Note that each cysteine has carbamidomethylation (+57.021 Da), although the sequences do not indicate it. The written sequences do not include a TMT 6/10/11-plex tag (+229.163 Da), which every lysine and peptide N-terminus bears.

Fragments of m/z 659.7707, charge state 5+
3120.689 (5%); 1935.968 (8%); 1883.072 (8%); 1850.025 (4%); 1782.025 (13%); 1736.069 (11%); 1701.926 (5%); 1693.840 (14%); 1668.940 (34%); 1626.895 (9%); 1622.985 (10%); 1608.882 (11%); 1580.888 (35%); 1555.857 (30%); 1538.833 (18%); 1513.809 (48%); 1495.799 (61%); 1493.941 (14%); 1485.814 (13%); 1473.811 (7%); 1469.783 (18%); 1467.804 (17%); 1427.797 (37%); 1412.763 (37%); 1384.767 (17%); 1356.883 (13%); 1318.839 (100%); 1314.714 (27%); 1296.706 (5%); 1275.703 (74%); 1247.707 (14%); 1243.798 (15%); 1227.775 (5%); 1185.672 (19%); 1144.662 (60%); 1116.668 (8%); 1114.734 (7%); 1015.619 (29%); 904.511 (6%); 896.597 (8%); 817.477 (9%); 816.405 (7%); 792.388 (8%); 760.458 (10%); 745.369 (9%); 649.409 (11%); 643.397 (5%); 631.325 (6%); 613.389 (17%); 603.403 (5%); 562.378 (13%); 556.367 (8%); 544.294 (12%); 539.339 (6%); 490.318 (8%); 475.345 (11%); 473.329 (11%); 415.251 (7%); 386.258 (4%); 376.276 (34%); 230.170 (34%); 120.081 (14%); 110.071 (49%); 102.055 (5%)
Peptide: LKEADEMHTLLQLECEKYK (confidence 0.99)
Formula: C135[13C]16H248N30[15N]4O42S2
Monoisotopic mass: 3293.8175 Da
Bonds covered: 13 of 18
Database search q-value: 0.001
From protein: Kinectin (KTN1, Q86UP2)
Residues: 1122-1140
Annotated peaks: 1275.70 -> b7, 1495.80 -> b9-18, 1144.66 -> b6, 110.07 -> immonium H, 1513.81 -> b9, 1427.80 -> y7, 1412.76 -> b8, 376.28 -> y1, 230.17 -> cleaved tag, 1668.94 -> y9, 1555.86 -> y8, 1015.62 -> b5, 1314.71 -> y6, 1185.67 -> y5, 1538.83 -> y8-17, 1384.77 -> a8, 1247.71 -> a7, 1485.81 -> a9, 1782.03 -> y10, 1608.88 -> b10-18, 1626.90 -> b10, 896.60 -> y3, 1116.67 -> a6, 1883.07 -> y11, 539.34 -> y2, 1296.71 -> y6-18, 102.06 -> immonium E, 1850.03 -> b12-18

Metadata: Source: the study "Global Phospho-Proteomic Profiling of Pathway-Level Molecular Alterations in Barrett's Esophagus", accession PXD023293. Sample origin: Homo sapiens. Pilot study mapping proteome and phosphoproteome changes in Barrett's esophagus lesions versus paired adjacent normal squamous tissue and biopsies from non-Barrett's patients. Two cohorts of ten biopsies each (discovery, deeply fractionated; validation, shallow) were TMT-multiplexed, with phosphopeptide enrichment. Recorded for this sample: material: esophageal biopsy; multiplexed: Barrett's esophagus, paired adjacent normal and non-Barrett's control biopsies. Proteins were digested with trypsin. Acquisition was done on Q Exactive HF-X. Fragment m/z values are singly charged equivalents where a charge could be assigned, and as recorded otherwise.